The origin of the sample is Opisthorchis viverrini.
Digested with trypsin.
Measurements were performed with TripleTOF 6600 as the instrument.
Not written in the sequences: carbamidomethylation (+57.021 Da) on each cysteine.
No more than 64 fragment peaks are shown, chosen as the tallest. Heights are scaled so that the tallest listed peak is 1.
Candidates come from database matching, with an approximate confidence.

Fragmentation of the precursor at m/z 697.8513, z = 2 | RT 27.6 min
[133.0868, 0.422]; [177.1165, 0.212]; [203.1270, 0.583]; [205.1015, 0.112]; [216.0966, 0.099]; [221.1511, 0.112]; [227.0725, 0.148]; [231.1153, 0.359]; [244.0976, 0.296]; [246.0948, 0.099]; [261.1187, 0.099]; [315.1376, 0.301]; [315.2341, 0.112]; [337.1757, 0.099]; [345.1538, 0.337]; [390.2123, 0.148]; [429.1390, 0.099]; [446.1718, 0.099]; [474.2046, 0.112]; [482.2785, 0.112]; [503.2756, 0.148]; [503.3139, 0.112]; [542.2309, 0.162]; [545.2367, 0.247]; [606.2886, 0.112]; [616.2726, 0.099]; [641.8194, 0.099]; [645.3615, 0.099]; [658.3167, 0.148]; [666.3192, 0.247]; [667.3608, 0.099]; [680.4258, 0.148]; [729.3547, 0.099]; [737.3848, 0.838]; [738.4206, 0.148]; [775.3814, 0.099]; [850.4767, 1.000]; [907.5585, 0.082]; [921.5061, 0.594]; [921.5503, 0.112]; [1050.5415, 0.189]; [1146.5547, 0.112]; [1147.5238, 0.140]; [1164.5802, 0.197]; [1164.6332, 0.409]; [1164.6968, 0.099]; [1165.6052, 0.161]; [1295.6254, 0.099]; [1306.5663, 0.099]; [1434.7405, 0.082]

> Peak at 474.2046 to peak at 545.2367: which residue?
gap=71.0321; residue=alanine (A); residue mass=71.0371

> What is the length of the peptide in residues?
12 residues in total.

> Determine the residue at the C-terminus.
K, lysine.

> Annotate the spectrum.
y3 390.2123, y4 503.2756, y5 666.3192, y6 737.3848, y7 850.4767, y8 921.5061, y9 1050.5415, y10 1164.5802, y11 1295.6254, b2 231.1153, b3 345.1538, b4 474.2046, b5 545.2367, b6 658.3167, b7 729.3547, y10-H2O 1146.5547, y10-NH3 1147.5238, a2 203.1270, int MNEA 446.1718

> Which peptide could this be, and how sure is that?
VMNEAIAYLENK
Chance of being right: 0.99
Alternatives: nothing close

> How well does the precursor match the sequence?
A theoretical m/z of 697.8529 puts the error at -2.2 ppm.